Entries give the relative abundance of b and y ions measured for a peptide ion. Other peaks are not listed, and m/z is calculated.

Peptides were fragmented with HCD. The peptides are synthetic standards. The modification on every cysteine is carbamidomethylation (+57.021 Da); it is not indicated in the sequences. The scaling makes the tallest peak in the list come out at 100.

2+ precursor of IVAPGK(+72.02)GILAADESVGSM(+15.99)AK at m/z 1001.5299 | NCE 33
147.113 48 y1
213.160 84 b2
218.150 24 y2
284.197 30 b3
365.185 26 y3
452.217 18 y4
509.239 66 y5
608.307 23 y6
638.387 72 b6
695.339 47 y7
695.409 18 b7
808.493 19 b8
824.382 31 y8
859.935 94 y17^2
895.454 28 y18^2
939.409 31 y9
1010.446 64 y10
1081.483 94 y11
1194.567 100 y12
1307.651 19 y13
1364.673 79 y14
1718.863 17 y17

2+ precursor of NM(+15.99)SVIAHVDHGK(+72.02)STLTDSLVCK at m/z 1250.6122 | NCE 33
147.113 46 y1
262.086 96 b2
349.118 33 b3
448.186 61 b4
589.275 34 b11^2
769.366 83 b7
947.952 39 b17^2
983.461 100 b9
991.468 59 b18^2
1377.658 43 b12

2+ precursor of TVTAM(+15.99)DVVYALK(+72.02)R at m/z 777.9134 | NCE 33
175.119 17 y1
201.123 38 b2
302.171 15 b3
373.208 5 b4
375.235 48 y2
488.319 17 y3
520.244 2 b5
559.356 36 y4
627.332 1 y10^2
635.271 5 b6
722.420 89 y5
734.339 3 b7
821.488 100 y6
833.407 1 b8
920.556 38 y7
1035.583 67 y8
1182.619 23 y9
1253.656 13 y10
1354.703 23 y11

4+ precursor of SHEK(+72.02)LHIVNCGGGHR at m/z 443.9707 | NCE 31
156.593 5 y2^2
175.119 50 y1
185.103 13 y3^2
213.614 16 y4^2
225.098 39 b2
242.125 10 y5^2
253.110 3 y7^3
312.178 100 y2
354.141 3 b3
369.199 28 y3
402.704 19 b6^2
407.209 8 y11^3
426.221 92 y4
459.246 14 b7^2
483.242 24 y5
508.780 18 b8^2
553.767 1 y10^2
554.257 4 b4
565.801 8 b9^2
645.817 2 b10^2
667.341 2 b5
674.327 4 b11^2
731.349 7 b13^2
799.878 1 b14^2
804.400 3 b6
917.484 4 b7